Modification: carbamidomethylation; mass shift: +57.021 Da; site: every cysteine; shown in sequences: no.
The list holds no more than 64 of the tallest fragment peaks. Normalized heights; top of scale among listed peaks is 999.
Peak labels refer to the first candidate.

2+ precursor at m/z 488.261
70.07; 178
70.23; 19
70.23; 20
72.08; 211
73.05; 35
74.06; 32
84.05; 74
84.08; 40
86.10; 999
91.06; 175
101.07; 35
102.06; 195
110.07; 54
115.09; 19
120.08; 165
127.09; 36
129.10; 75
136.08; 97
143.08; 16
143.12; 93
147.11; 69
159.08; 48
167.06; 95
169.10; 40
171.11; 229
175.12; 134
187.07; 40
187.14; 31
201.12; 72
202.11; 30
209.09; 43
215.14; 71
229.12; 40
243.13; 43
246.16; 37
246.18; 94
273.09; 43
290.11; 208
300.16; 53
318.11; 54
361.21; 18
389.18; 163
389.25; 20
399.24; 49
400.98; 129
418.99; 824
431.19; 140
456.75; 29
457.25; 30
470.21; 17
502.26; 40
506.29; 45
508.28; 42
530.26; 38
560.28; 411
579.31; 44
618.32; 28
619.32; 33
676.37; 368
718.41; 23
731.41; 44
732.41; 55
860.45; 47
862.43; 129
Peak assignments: {"147.11": "y1 +K", "246.18": "y2 +V", "361.21": "y3 +D", "508.28": "y4 +F", "579.31": "y5 +A", "676.37": "y6 +P", "862.43": "y8 +GE", "171.11": "b2 +LG", "300.16": "b3 +E", "129.10": "y1-H2O", "143.12": "a2", "431.19": "internal-PAFD", "530.26": "internal-PAFDV", "70.07": "immonium P", "72.08": "immonium V", "84.05": "immonium E-H2O", "84.08": "immonium K-NH3", "86.10": "immonium L/I", "102.06": "immonium E", "120.08": "immonium F"}
Best hit: LGEPAFDVK
Assignment confidence: 99%
Monoisotopic mass: 974.5073 Da
Matched intensity: 48%
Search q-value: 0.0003
Precursor neutral mass: 974.507 Da

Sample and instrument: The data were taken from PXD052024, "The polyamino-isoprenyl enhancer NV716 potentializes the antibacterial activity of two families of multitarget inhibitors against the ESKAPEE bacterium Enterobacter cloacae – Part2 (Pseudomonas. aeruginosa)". The analysed material came from Pseudomonas aeruginosa BWHPSA046. Experimental condition: strain: PAO1; material: total cell lysate; extract: streptavidin enrichment of desthiobiotin-clicked proteins. Peptides were generated by digestion with trypsin. Mass spectrometer: Q Exactive Plus. Charge deconvolution was applied to those fragments whose charge was readable.